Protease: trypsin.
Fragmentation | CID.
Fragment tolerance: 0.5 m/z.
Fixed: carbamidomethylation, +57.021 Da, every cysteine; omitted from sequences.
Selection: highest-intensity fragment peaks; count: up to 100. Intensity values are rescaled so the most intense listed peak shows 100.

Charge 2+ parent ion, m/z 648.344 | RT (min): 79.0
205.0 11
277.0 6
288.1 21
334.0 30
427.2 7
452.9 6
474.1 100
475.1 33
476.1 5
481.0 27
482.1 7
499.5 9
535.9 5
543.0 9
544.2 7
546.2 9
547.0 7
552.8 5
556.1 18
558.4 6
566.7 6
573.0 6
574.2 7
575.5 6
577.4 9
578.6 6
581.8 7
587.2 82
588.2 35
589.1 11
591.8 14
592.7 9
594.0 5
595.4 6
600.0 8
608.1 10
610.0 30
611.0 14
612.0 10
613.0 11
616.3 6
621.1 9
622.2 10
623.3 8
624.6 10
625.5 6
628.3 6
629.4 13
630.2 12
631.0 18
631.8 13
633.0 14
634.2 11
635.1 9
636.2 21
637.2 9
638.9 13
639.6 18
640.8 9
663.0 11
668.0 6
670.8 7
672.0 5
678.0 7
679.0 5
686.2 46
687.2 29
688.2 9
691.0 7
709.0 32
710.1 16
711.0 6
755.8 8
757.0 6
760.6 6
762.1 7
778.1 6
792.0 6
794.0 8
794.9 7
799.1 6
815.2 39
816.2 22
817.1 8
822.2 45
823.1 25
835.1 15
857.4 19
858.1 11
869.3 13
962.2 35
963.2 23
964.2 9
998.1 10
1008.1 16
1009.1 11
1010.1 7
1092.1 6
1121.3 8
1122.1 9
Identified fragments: y2 (288.1); y3 (474.1); y4 (587.2); y5 (686.2); y6 (815.2); y7 (962.2); y8^2 (546.2); b2 (205.0); b3 (334.0); b4 (481.0); b5 (610.0); b6 (709.0); b7 (822.2); b8 (1008.1); b9 (1121.3); b6-H2O (691.0); a4 (452.9); y3 13C (475.1); b4 13C (482.1); y4 13C (588.2); b5 13C (611.0); b6 13C (710.1); y6 13C (816.2); b7 13C (823.1); y7 13C (963.2); b8 13C (1009.1)
Plausible peptides:
* FGEFEVIWLR 0.99
Calculated mass: 1294.6710 Da; Intensity explained: 52%; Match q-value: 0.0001; Residues the ladder does not order: F1-G2